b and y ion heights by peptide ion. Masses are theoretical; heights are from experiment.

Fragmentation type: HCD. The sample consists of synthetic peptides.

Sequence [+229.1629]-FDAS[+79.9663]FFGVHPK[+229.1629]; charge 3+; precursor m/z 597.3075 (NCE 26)
237.168 [4] y2(2+)
305.697 [40] y3(2+)
355.232 [3] y4(2+)
376.276 [6] y1
383.742 [9] y5(2+)
457.276 [4] y6(2+)
473.328 [100] y2
492.266 [14] b2
530.811 [7] y7(2+)
563.303 [2] b3
610.387 [7] y3
649.828 [1] y9(2+)
659.297 [8] b9(2+)
709.456 [1] y4
766.477 [2] y5
1024.438 [2] b6
1180.528 [4] b8

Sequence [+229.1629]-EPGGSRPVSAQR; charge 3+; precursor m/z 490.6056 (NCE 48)
175.119 [67] y1
303.178 [5] y2
359.213 [100] b1
374.215 [5] y3
407.224 [11] b6(2+)
455.751 [2] b7(2+)
456.266 [8] b2
461.247 [36] y4
505.285 [5] b8(2+)
507.776 [5] y10(2+)
513.287 [17] b3
548.801 [9] b9(2+)
556.302 [20] y11(2+)
560.315 [18] y5
570.308 [34] b4
657.368 [77] y6
910.494 [5] b7

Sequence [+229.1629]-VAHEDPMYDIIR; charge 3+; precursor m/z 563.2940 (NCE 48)
175.119 [31] y1
269.171 [19] b3(2+)
288.203 [6] y2
329.239 [52] b1
333.692 [5] b4(2+)
391.206 [21] b5(2+)
400.276 [100] b2
401.287 [44] y3
439.732 [2] b6(2+)
516.314 [6] y4
537.335 [13] b3
666.377 [1] b4
679.377 [7] y5
781.404 [3] b5
810.418 [4] y6
907.471 [6] y7

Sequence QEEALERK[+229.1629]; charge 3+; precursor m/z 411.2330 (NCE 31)
266.692 [26] y2(2+)
331.213 [38] y3(2+)
376.276 [36] y1
387.755 [68] y4(2+)
423.274 [87] y5(2+)
428.712 [19] b7(2+)
487.795 [100] y6(2+)
552.317 [31] y7(2+)

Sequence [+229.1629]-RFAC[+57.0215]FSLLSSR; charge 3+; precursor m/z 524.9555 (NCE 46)
175.119 [100] y1
193.639 [30] b1(2+)
262.151 [13] y2
267.173 [5] b2(2+)
302.692 [10] b3(2+)
349.183 [39] y3
382.707 [24] b4(2+)
386.271 [12] b1
456.242 [17] b5(2+)
462.267 [55] y4
485.245 [8] y8(2+)
499.758 [61] b6(2+)
556.300 [19] b7(2+)
575.351 [33] y5
604.377 [15] b3
612.842 [3] b8(2+)
662.383 [56] y6
764.407 [6] b4
809.452 [20] y7
911.476 [5] b5
969.482 [11] y8
998.508 [14] b6
1040.519 [9] y9
1111.592 [5] b7
1187.588 [8] y10

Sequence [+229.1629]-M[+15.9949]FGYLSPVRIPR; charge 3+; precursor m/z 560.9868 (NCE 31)
175.119 [54] y1
271.182 [4] y4(2+)
272.172 [33] y2
320.716 [3] y5(2+)
369.243 [67] y6(2+)
377.206 [21] b1
385.256 [22] y3
412.759 [24] y7(2+)
469.301 [16] y8(2+)
550.832 [16] y9(2+)
579.343 [45] y10(2+)
581.295 [45] b3
648.852 [18] b9(2+)
652.877 [82] y11(2+)
705.394 [9] b10(2+)
737.478 [21] y6
744.359 [100] b4
753.921 [19] b11(2+)
857.443 [31] b5
937.594 [3] y8
944.475 [22] b6

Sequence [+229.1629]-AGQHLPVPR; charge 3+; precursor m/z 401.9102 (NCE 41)
175.119 [27] y1
234.650 [2] y4(2+)
272.172 [37] y2
301.207 [11] b1
312.177 [3] b4(2+)
358.229 [37] b2
371.240 [6] y3
468.293 [61] y4
486.287 [100] b3
581.377 [5] y5
623.346 [7] b4

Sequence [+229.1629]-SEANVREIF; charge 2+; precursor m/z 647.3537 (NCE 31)
166.086 [16] y1
279.170 [10] y2
317.202 [14] b1
443.751 [69] b6(2+)
446.245 [36] b2
508.272 [90] b7(2+)
517.282 [41] b3
564.314 [9] y4
564.814 [71] b8(2+)
631.325 [100] b4
663.382 [11] y5
730.393 [49] b5
777.425 [8] y6
848.462 [47] y7
977.505 [21] y8

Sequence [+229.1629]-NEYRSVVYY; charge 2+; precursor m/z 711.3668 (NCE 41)
182.081 [24] y1
344.213 [37] b1
345.145 [20] y2
396.714 [53] b4(2+)
440.230 [41] b5(2+)
473.256 [100] b2
489.764 [23] b6(2+)
539.298 [19] b7(2+)
636.319 [51] b3
786.414 [29] y6
792.420 [13] b4
879.452 [13] b5
949.478 [50] y7
978.521 [13] b6
1078.520 [9] y8

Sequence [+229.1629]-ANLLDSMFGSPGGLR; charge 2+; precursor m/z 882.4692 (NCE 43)
175.119 [100] y1
301.207 [66] b1
415.250 [96] b2
499.299 [29] y5
528.334 [54] b3
586.331 [9] y6
641.418 [27] b4
643.352 [17] y7
756.445 [71] b5
790.421 [16] y8
843.477 [32] b6
921.461 [14] y9
974.518 [20] b7
1008.493 [82] y10
1123.520 [13] y11
1178.608 [9] b9
1236.604 [17] y12
1349.688 [7] y13
1463.731 [11] y14

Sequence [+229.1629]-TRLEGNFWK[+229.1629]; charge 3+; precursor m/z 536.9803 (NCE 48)
244.163 [22] b2(2+)
331.218 [16] b1
365.226 [9] b4(2+)
376.276 [100] y1
393.737 [5] b5(2+)
450.759 [22] b6(2+)
487.319 [8] b2
524.293 [2] b7(2+)
562.355 [36] y2
600.403 [1] b3
709.423 [6] y3
729.446 [5] b4
786.467 [3] b5
823.466 [1] y4
880.488 [3] y5
900.510 [12] b6
1009.530 [2] y6
1047.578 [2] b7

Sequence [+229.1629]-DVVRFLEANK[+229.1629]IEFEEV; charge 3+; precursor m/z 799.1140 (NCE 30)
118.086 [29] y1
247.129 [18] y2
345.197 [59] b1
350.221 [53] b4(2+)
376.171 [12] y3
423.755 [12] b5(2+)
444.266 [24] b2
480.297 [18] b6(2+)
523.240 [6] y4
543.334 [24] b3
544.819 [100] b7(2+)
580.337 [18] b8(2+)
637.359 [18] b9(2+)
815.988 [29] b10(2+)
872.530 [29] b11(2+)
927.004 [12] y13(2+)
937.051 [53] b12(2+)
976.538 [24] y14(2+)
1010.585 [18] b13(2+)
1026.072 [53] y15(2+)
1075.107 [41] b14(2+)
1088.630 [12] b7
1122.624 [12] y7
1139.628 [12] b15(2+)
1307.704 [29] y9
1436.747 [6] y10

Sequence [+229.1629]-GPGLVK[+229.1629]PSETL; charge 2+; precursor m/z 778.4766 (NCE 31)
132.102 [1] y1
233.150 [2] y2
287.192 [42] b1
384.244 [2] b2
441.266 [6] b3
505.842 [100] b6(2+)
546.277 [17] y5
554.350 [21] b4
597.884 [15] b8(2+)
635.384 [12] y10(2+)
653.418 [26] b5
662.405 [76] b9(2+)
712.929 [45] b10(2+)
903.535 [20] y6
1002.603 [9] y7
1010.676 [11] b6
1115.687 [2] y8
1172.709 [2] y9
1269.762 [14] y10

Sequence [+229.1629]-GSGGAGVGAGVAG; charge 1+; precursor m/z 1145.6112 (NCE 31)
287.192 [6] b1
374.224 [13] b2
431.245 [13] b3
488.267 [16] b4
530.293 [3] y7
559.304 [60] b5
587.315 [5] y8
616.325 [48] b6
715.394 [100] b7
772.415 [42] b8
843.452 [83] b9
900.474 [50] b10
999.542 [58] b11
1070.579 [41] b12